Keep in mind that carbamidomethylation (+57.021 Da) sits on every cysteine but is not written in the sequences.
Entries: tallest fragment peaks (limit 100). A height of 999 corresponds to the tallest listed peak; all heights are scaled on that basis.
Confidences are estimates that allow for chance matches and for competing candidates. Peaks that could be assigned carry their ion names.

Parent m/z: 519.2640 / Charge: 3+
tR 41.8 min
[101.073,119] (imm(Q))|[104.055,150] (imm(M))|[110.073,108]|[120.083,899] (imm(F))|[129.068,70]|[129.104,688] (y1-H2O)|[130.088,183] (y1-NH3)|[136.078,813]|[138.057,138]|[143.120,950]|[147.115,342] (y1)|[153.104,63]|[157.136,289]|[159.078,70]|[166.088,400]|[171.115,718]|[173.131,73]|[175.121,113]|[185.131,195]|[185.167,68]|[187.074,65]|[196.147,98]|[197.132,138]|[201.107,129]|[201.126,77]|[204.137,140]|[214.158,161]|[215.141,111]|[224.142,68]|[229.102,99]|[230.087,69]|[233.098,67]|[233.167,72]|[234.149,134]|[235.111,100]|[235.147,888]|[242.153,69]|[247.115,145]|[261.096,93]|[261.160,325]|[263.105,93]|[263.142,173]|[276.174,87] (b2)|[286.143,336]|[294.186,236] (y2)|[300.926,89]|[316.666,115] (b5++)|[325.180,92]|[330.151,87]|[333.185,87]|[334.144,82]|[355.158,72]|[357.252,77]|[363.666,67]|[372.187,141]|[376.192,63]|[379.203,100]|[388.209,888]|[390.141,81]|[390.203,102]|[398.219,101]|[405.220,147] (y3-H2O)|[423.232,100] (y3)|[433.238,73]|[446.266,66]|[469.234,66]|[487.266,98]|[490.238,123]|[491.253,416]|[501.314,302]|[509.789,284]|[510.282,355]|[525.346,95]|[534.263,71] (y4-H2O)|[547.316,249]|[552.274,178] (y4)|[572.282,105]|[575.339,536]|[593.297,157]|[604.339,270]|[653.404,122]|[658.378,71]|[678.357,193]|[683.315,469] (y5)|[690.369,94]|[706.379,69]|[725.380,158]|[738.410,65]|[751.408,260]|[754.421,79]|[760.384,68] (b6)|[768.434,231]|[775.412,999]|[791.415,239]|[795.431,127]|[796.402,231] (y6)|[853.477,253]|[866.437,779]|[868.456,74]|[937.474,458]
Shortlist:
#1 FKNNQQIMEEFK, probability 0.90
Chemical formula: C69H106N18O21S; Calculated mass: 1554.7501 Da; Precursor mass error: +12.9 ppm; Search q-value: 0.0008; Measured neutral mass: 1554.770 Da; Order not shown by the fragments: F1-K2, N3-Q5
Probable co-eluting peptide: VYPMTLEGK (2+), giving 204.14: y2, 263.14: b2, 446.27: y4, 547.32: y5, 678.36: y6, 775.41: y7

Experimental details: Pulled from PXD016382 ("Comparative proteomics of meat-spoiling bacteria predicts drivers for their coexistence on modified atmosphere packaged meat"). Recorded for this sample: material: bacterial cells; medium: meat simulation medium; time: exponential growth phase. The sample was digested using trypsin. Mass spectrometer Q Exactive HF-X, fragmentation HCD.